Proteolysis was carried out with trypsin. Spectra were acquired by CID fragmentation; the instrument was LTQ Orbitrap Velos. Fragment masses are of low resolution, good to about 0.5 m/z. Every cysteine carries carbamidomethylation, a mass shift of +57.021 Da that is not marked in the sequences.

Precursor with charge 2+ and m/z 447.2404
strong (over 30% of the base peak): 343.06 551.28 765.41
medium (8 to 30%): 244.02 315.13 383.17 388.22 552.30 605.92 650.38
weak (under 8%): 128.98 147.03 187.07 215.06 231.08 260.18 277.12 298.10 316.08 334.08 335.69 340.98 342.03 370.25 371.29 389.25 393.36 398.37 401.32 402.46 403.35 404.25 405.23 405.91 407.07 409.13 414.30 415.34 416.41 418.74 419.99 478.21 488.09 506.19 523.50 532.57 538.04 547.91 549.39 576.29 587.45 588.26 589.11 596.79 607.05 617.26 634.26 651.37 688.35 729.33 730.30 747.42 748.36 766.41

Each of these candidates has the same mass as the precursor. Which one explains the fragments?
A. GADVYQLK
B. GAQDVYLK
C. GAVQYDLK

A, sequence GADVYQLK.

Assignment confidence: 99%
Assignments:
mz,ion
147.03,y1+
244.02,b3+
260.18,y2+
315.13,a4+
343.06,b4+
383.17,y6++
388.22,y3+
389.25,y3+ 13C
418.74,y7++
506.19,b5+
551.28,y4+
552.30,y4+ 13C
634.26,b6+
650.38,y5+
651.37,y5+ 13C
729.33,b7-H2O+
765.41,y6+
766.41,y6+ 13C